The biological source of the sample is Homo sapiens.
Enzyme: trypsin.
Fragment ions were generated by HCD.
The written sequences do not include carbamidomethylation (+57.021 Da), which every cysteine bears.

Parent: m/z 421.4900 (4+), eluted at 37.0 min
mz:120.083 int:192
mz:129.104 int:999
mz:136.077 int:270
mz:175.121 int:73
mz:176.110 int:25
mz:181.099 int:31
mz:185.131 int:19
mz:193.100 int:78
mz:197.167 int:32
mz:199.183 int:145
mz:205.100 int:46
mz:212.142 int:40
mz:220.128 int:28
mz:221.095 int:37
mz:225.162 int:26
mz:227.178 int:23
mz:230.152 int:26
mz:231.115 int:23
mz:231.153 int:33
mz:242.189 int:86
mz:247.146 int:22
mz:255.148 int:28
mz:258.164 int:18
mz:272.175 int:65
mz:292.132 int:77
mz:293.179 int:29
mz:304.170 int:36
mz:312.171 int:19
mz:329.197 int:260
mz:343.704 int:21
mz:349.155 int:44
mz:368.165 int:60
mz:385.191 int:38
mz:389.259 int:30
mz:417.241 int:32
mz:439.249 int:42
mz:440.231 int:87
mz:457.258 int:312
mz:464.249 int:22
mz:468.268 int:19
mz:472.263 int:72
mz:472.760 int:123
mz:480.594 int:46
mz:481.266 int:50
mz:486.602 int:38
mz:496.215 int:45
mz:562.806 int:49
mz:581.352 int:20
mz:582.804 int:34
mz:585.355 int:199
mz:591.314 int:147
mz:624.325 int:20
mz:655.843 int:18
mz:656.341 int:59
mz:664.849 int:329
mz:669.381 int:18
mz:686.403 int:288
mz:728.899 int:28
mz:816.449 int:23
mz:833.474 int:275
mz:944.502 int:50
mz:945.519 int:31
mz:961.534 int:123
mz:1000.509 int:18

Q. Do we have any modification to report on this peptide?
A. No.

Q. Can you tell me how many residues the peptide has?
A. Length: 14 residues.

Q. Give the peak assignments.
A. 175.121 is y(1) +R; 272.175 is y(2) +P; 329.197 is y(3) +G; 457.258 is y(4) +Q; 585.355 is y(5) +K; 293.179 is y(5)++; 686.403 is y(6) +T; 343.704 is y(6)++; 833.474 is y(7) +F; 417.241 is y(7)++; 961.534 is y(8) +Q; 481.266 is y(8)++; 562.806 is y(9)++ +Y; 591.314 is y(10)++ +G; 664.849 is y(11)++ +F; 728.899 is y(12)++ +K; 227.178 is b(2) +IL; 255.148 is y(2)-NH3; 312.171 is y(3)-NH3; 439.249 is y(4)-H2O; 440.231 is y(4)-NH3; 669.381 is y(6)-NH3; 816.449 is y(7)-NH3; 944.502 is y(8)-NH3; 472.263 is y(8)-H2O++; 472.760 is y(8)-NH3++; 582.804 is y(10)-NH3++; 655.843 is y(11)-H2O++; 656.341 is y(11)-NH3++; 199.183 is a(2); 193.100 is internal-GY-CO; 205.100 is internal-FG; 212.142 is internal-TK-H2O; 221.095 is internal-GY; 230.152 is internal-TK; 242.189 is internal-LK; 292.132 is internal-YQ; 349.155 is internal-GYQ; 368.165 is internal-FGY; 389.259 is internal-LKF; 120.083 is immonium F; 136.077 is immonium Y

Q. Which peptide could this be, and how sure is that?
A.
1) ILKFGYQFTKQGPR (confidence 90%)

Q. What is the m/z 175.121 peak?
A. m/z 175.121 corresponds to y(1), i.e. the last residue (R), charge 1+.

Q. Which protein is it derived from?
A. Tropomodulin-2 (TMOD2, Q9NZR1), residues 314 to 327.